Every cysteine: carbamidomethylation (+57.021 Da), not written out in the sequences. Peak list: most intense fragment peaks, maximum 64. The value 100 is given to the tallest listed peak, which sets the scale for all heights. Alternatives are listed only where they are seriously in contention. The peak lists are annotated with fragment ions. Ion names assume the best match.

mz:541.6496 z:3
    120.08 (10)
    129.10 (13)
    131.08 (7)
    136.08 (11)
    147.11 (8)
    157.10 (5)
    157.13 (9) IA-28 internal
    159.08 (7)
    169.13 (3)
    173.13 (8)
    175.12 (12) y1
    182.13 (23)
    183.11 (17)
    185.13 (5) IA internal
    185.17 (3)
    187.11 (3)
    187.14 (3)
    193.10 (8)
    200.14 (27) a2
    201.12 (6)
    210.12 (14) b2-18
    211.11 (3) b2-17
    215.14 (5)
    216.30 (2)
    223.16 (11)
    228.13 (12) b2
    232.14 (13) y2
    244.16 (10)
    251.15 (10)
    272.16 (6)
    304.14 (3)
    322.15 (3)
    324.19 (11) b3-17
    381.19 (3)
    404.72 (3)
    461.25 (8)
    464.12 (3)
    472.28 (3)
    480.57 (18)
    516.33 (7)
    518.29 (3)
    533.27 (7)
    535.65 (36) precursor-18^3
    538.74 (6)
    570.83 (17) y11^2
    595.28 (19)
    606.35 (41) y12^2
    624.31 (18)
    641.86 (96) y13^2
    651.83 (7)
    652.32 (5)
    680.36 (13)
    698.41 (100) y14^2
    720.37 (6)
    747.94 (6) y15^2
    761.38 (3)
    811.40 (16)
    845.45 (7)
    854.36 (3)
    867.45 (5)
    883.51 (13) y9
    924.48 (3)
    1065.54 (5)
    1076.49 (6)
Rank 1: QVIAATRPGGIVVEGR (99%)
Modified residues: none | Chemical formula: C70H123N23O21 | Theoretical neutral mass: 1621.9264 Da | Cleavages seen: 8 of 15 | From protein: Cytidylate kinase (cmk, Q0RNI6) | Taxon: Frankia alni | Precursor neutral mass: 1621.927 Da

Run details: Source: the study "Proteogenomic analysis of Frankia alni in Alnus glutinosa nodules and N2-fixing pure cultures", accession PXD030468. Organism(s): Frankia alni. Recorded for this sample: strain: ACN14a. The digest was prepared with trypsin. Acquisition instrument: Q Exactive HF.